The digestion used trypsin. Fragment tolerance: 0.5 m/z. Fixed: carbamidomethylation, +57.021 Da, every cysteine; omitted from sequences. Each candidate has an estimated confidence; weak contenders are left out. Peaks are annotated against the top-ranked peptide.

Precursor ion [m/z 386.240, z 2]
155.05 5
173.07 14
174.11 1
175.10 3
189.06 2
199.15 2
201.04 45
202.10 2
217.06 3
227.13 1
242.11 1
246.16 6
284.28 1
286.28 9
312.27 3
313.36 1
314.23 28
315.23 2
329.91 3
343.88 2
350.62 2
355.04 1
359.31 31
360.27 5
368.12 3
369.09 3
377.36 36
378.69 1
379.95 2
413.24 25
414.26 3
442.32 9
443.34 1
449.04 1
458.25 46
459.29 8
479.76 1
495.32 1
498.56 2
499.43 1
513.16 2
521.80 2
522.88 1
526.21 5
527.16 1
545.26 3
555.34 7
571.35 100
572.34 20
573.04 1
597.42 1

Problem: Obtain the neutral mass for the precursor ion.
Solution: A neutral mass of 770.465 Da follows from (m/z − 1.00728) × 2.

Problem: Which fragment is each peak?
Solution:
* 571.35 = y5
* 458.25 = y4
* 201.04 = b2
* 377.36 = p-H2O²⁺
* 359.31 = y3
* 314.23 = b3
* 413.24 = b4
* 572.34 = y5 13C
* 173.07 = a2
* 286.28 = y5²⁺ or a3
* 459.29 = y4 13C
* 246.16 = y2
* 526.21 = b5
* 360.27 = y3 13C
* 414.26 = b4 13C
* 175.10 = y1
* 527.16 = b5 13C

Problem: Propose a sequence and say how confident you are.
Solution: AELVIAR, probability 0.99

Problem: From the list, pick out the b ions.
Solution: b2, b3, b4 and b5.